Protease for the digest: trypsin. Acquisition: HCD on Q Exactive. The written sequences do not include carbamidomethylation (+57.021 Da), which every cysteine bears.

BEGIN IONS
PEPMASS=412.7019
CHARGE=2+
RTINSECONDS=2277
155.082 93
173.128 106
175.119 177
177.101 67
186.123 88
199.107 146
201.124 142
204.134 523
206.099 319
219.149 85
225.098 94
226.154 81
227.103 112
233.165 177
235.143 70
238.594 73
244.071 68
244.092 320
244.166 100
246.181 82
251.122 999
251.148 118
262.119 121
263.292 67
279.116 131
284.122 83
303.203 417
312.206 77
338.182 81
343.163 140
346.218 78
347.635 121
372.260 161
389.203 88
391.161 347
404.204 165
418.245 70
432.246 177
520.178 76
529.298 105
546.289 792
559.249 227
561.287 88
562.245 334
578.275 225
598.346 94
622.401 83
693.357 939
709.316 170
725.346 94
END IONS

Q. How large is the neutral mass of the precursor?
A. First m/z − 1.00728, then × 2: 823.389 Da.

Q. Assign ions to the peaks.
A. [(204.134, "y_2 +GK"), (303.203, "y_3 +V"), (432.246, "y_4 +E"), (546.289, "y_5 +N"), (693.357, "y_6 +F"), (279.116, "b_2 +MF"), (186.123, "y_2-H2O"), (251.122, "a_2"), (244.092, "int(NE)"), (262.119, "int(FN)"), (343.163, "int(NEV)"), (391.161, "int(FNE)")]

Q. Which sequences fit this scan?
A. MFNEVGK
Probability: 99%

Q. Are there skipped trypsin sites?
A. It has none.

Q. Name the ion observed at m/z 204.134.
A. m/z 204.134 represents y_2, namely the last 2 residues (GK), charge 1+.

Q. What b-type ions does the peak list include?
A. b2.

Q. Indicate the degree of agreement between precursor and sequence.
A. Calculated m/z 412.7022 implies an error of -0.7 ppm.